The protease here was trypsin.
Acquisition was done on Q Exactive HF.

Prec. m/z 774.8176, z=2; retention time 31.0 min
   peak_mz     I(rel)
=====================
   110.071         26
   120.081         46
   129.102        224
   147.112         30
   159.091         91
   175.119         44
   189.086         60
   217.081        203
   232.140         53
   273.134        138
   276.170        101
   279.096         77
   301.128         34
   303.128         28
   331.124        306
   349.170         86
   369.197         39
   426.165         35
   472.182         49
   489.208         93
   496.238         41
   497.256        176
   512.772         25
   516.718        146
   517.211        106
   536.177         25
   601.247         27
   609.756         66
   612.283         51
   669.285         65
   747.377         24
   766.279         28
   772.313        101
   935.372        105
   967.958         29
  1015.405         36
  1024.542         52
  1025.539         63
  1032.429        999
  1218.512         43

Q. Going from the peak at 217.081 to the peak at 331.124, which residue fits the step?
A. The residue mass of asparagine (N) is 114.043, which matches the gap of 114.043.

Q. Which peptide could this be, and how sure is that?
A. SENWPYC(cam)DGAHGR
Estimated confidence: 0.99

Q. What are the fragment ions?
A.
ion	m/z
y9	1032.429
b3	331.124
b2	217.081
y5	497.256
y9(2+)	516.718
internal NW-CO	273.134
y8	935.372
y7	772.313
immonium W	159.091
y10(2+)	609.756
a2	189.086
y2	232.140
y6	612.283
y1	175.119
y10	1218.512
y3	369.197
y9-NH3	1015.405
internal NW	301.128
a3	303.128
y10-NH3(2+)	601.247
immonium H	110.071
internal PYC(cam)D	536.177